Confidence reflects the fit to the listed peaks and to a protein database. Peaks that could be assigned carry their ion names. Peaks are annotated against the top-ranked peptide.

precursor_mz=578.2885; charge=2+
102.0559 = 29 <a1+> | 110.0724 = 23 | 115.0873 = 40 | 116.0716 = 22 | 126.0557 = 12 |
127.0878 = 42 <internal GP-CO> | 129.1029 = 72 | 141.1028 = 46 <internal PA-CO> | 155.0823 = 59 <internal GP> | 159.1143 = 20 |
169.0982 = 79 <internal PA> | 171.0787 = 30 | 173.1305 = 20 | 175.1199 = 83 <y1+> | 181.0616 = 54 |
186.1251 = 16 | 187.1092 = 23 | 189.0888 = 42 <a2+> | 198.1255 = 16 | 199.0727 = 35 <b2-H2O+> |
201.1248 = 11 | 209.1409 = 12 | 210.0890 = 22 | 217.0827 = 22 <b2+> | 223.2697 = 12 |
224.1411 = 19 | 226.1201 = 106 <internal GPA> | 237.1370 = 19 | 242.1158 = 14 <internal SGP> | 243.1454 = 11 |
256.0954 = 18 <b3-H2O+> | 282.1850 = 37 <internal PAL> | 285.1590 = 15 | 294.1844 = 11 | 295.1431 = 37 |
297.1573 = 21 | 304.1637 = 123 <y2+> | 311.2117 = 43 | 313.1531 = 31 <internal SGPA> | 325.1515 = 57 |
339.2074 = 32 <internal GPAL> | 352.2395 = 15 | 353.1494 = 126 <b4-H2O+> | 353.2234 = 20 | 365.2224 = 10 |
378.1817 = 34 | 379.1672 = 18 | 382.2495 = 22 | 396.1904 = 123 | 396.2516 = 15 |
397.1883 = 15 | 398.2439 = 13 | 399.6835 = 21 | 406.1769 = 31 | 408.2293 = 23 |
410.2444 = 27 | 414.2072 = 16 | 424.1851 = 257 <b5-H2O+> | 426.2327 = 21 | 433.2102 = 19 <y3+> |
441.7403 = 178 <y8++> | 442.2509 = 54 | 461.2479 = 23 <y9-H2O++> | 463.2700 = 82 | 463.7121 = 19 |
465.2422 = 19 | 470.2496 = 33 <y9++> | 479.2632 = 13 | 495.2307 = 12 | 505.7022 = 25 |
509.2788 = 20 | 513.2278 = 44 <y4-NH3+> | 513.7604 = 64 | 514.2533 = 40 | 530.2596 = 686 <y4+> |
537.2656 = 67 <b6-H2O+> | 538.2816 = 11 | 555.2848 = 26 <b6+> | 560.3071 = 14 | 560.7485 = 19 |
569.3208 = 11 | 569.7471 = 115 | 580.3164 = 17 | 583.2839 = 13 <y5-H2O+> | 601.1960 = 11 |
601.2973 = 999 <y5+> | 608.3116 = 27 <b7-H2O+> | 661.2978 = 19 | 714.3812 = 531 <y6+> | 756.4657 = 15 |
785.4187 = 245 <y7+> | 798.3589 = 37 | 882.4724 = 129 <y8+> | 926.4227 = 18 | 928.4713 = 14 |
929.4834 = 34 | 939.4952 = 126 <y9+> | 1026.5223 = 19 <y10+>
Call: ESGPALAPEER [almost certain]
Elemental formula: C48H78N14O19 | Matched intensity: 71% | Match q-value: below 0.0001 | Source protein: Arginine biosynthesis bifunctional protein ArgJ (argJ, A0A8S0XAR5) | Organism: Acididesulfobacillus acetoxydans | Order not shown by the fragments: none

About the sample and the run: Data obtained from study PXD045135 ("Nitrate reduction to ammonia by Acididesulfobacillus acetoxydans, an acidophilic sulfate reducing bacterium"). Sampled organism(s): Acididesulfobacillus acetoxydans. Recorded for this sample: strain: DSM 29876; material: cells; medium: anoxic basal medium with glycerol and yeast extract; time: mid-exponential phase; treatment: sulfate as electron acceptor (20 mM sulfate). Digestion enzyme: trypsin. Instrument: Orbitrap Exploris 480 (fragmentation by HCD).